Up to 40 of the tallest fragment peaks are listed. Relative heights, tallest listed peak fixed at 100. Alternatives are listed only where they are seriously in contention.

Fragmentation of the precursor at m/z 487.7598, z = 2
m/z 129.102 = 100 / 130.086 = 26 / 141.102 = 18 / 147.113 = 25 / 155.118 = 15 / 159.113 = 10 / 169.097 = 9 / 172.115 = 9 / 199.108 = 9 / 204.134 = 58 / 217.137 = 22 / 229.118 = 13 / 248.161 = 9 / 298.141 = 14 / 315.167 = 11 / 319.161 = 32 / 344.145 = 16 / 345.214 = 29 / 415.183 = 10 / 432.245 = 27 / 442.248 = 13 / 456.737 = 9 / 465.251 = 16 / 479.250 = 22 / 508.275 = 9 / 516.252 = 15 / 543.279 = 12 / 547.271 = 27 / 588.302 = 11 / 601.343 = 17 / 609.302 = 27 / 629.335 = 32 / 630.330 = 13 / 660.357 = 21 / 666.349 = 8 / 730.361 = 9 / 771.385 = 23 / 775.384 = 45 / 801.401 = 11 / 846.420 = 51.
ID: KADIDLD[Carbamidomethyl]K
Chance of being right: 0.60
Close rivals: KADIDLDK[Carbamidomethyl] 0.15
Positional isomers that this scan does not fully resolve.
Precursor neutral mass: 973.505 Da
Matched peaks, assuming the first: 129.10 y(1)-H2O+, 130.09 y(1)-NH3+, 147.11 y(1)+, 298.14 b(3)-NH3+, 315.17 b(3)+, 319.16 y(2)+, 344.15 internal DID, 415.18 internal ADID, 432.25 y(3)+, 479.25 precursor-NH3++, 543.28 b(5)+, 547.27 y(4)+, 660.36 y(5)+, 775.38 y(6)+, 846.42 y(7)+

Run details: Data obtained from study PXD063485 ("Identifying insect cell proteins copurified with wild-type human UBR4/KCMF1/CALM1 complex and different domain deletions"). Species sampled: Trichoplusia ni. Sample details: strain: High Five cells; material: purified recombinant human UBR4/KCMF1/CALM1 complex with copurified insect proteins; extract: HisTrap affinity and size-exclusion purification. Proteins were subjected to digestion with trypsin. Tandem mass spectra were obtained on Orbitrap Exploris 480 by means of HCD fragmentation.